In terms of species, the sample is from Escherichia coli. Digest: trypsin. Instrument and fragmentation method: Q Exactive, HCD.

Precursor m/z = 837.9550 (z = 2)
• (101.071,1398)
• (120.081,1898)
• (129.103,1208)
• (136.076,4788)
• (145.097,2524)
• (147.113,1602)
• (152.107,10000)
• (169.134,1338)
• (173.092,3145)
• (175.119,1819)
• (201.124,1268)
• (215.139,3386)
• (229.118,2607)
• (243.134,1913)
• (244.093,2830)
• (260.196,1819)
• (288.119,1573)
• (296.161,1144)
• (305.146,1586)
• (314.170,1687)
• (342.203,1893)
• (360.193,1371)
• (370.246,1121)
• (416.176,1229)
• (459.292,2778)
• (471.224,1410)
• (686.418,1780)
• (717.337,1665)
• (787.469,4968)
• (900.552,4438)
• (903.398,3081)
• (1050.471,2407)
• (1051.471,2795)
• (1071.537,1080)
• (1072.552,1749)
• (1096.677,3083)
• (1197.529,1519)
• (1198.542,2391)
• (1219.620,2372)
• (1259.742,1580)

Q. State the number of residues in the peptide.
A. The peptide has 14 residues.

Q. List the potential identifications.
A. TADQYK[Crotonyl]ITNIAQLK
Confidence in the match: 99%
Could also be: none

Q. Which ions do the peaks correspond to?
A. y7 = 787.469, immonium Y = 136.076, y8 = 900.552, b2 = 173.092, y9 = 1096.677, y4 = 459.292, a2 = 145.097, y2 = 260.196, y6 = 686.418, y1 = 147.113, y10 = 1259.742, b3 = 288.119, immonium Q = 101.071, b4 = 416.176, y1-18 = 129.103, y3-18 = 370.246

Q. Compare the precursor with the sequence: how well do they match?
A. The calculated m/z comes out at 837.9567, for an error of -2.0 ppm.